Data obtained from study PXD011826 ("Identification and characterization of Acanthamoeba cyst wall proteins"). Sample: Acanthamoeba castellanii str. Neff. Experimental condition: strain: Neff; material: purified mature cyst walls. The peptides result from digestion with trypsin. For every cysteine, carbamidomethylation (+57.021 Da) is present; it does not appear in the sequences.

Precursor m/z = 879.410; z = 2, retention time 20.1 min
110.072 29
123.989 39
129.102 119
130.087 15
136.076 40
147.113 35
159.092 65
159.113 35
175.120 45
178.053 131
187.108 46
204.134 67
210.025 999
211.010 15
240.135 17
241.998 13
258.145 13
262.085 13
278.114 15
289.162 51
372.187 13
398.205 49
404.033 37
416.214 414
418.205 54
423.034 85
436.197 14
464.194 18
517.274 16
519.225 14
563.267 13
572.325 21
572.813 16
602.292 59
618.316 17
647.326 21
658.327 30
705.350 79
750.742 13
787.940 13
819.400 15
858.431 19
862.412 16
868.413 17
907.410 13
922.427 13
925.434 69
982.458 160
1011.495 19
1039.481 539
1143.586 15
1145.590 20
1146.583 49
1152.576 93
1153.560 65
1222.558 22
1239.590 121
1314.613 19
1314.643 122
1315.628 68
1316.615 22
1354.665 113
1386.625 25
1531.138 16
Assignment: not identified